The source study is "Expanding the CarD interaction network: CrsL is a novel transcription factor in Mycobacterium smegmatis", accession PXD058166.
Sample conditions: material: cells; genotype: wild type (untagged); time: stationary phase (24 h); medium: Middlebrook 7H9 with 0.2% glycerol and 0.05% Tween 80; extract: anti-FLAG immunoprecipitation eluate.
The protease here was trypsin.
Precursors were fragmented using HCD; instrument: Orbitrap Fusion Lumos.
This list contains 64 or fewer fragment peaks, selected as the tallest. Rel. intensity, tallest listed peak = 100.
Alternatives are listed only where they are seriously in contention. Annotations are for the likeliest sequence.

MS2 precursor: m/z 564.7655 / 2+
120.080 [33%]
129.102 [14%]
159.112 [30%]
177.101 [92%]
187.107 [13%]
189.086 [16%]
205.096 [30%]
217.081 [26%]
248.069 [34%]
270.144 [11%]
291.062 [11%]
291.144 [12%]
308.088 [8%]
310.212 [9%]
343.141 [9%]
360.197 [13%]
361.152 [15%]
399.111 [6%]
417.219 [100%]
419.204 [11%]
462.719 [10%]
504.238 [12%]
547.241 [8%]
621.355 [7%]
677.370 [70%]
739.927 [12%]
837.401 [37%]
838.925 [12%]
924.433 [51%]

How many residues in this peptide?
It has 10 residues.

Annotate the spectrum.
immonium F = 120.080, a2 = 177.101, b2 = 205.096, int. SC(+57.02) = 248.069, int. SC(+57.02)L-H2O = 343.141, y3 = 360.197, int. SC(+57.02)L = 361.152, y4 = 417.219, y7++ = 419.204, y8++ = 462.719, y6 = 677.370, y7 = 837.401, y8 = 924.433

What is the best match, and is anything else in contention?
GFSC(+57.02)LFGGQR 0.99

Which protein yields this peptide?
ESX-1 secretion system protein EccE1 (eccE1, A0QNL0), residues 313 to 322.

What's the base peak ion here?
The peak at m/z 417.219 belongs to y4, i.e. the last 4 residues (GGQR), charge 1+.

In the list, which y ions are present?
y3, y4, y6, y7 and y8.